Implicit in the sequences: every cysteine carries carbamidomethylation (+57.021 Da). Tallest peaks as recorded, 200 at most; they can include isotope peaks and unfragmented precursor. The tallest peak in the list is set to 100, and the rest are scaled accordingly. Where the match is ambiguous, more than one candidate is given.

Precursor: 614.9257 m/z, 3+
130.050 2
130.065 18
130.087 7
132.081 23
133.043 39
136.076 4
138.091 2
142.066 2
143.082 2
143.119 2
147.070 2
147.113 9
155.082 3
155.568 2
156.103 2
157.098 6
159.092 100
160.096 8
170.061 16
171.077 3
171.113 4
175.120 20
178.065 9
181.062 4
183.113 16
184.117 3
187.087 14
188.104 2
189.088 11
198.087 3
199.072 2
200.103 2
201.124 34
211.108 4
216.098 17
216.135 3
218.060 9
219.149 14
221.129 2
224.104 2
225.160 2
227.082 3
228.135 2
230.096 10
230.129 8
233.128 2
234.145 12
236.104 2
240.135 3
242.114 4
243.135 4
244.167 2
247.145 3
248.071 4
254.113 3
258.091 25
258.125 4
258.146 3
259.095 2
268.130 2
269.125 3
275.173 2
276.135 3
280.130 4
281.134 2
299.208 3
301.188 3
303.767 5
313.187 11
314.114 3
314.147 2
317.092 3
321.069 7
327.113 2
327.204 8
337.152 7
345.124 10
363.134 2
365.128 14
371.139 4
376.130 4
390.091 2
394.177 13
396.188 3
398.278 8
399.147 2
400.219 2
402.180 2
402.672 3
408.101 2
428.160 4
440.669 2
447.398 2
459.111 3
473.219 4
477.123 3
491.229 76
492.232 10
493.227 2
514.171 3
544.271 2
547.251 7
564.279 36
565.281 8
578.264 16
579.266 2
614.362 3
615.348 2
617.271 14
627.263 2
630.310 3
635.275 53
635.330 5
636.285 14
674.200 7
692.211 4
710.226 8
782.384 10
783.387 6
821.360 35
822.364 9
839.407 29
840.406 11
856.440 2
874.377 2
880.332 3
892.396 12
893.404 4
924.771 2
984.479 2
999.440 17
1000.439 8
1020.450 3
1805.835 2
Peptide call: SQCCSSLGAAWGSPCSK
Chance of being right: 0.99
Lower-ranked matches: none in contention
Modified residues: only the fixed ones; Chemical formula: C73H115N23O27S3; Precursor error: +3.1 ppm; Intensity explained: 52%; Bonds covered: 12 of 16; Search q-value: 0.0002; Residues the ladder does not order: S1-Q2, C4-S6, W11-G12
Matched peaks: 130.087 y1-NH3, 133.043 immonium C(cam), 143.082 int AA, 143.119 int LG-CO, 147.113 y1, 159.092 immonium W, 160.096 immonium W M+1, 171.113 int LG, 183.113 int SL-H2O, 184.117 int SL-H2O M+1, 188.104 a2, 198.087 b2-H2O, 199.072 b2-NH3, 200.103 int GAA, 201.124 int SL, 216.098 b2, 216.135 y2-H2O, 224.104 int GSP-H2O, 230.096 int PC-CO, 230.129 int AW-CO, 234.145 y2, 240.135 int SLG-H2O, 242.114 int GSP, 248.071 int CS, 258.091 int PC, 258.125 int AW, 258.146 int SLG, 259.095 int PC M+1, 313.187 int LGAA, 321.069 int CC, 327.113 int SPC-H2O, 345.124 int SPC, 376.130 b3, 390.091 int CCS-H2O, 394.177 y3, 402.180 y7-H2O++, 402.672 y7-NH3++, 408.101 int CCS, 473.219 y4-H2O, 491.229 y4, 492.232 y4 M+1, 578.264 y5, 579.266 y5 M+1, 617.271 y6-H2O, 692.211 b6-H2O, 710.226 b6, 821.360 y7, 822.364 y7 M+1, 880.332 b8, 892.396 y8, 893.404 y8 M+1, 1020.450 y10

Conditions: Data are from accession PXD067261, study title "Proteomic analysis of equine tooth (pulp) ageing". Organism(s): Equus caballus. Conditions of this sample: material: dental pulp of cheek tooth; extract: guanidine hydrochloride extract. Enzyme used for proteolysis: trypsin. The mass spectrometer was Q Exactive HF.